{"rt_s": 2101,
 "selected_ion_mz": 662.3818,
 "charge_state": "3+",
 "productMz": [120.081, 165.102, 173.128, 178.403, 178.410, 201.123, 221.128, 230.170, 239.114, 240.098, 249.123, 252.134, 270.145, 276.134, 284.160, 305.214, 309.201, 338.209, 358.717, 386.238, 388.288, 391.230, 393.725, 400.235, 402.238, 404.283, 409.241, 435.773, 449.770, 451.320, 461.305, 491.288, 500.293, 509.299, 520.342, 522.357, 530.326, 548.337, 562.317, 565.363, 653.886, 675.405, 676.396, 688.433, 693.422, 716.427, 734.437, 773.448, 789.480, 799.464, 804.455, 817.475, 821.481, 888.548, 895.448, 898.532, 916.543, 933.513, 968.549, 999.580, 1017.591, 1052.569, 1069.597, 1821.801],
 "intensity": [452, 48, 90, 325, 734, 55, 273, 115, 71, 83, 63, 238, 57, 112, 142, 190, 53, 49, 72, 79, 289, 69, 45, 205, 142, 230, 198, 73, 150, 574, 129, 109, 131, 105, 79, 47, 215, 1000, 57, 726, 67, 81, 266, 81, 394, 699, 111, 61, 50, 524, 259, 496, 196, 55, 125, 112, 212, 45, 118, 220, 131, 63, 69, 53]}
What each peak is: 451.320 [y1 +K[+304.2071]], 565.363 [y2 +N], 693.422 [y3 +Q], 821.481 [y4 +Q], 968.549 [y5 +F], 1069.597 [y6 +T], 404.283 [b1 +[+304.2071]-V], 461.305 [b2 +G], 548.337 [b3 +S], 716.427 [b5 +PA], 817.475 [b6 +T], 916.543 [b7 +V], 1017.591 [b8 +T], 676.396 [y3-17], 804.455 [y4-17], 1052.569 [y6-17], 530.326 [b3-18], 799.464 [b6-18], 898.532 [b7-18], 999.580 [b8-18], 520.342 [a3], 688.433 [a5], 789.480 [a6], 888.548 [a7], 173.128 [internal TV-28], 201.123 [internal TV], 221.128 [internal TF-28], 249.123 [internal TF], 252.134 [internal PAT-18], 270.145 [internal PAT], 276.134 [internal FQ], 120.081 [imm(F)], 305.214 [tag ion]
Peptide candidates: {"[+304.2071]-VGSPATVTFQQNK[+304.2071]": "firm"}
Modified residues: a TMTpro tag on the N-terminus and a TMTpro tag on K13; Error: -0.2 ppm; Backbone bonds with an ion: 11 of 12; From protein: Nucleosome-remodeling factor subunit BPTF (BPTF, Q12830); Residues: 2096-2108; Stretches of unproven order: P4-A5

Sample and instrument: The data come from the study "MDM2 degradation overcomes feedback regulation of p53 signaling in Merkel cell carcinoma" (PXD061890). Derived from Homo sapiens. The digestion used trypsin. Instrument: Orbitrap Fusion Lumos (fragmentation by HCD).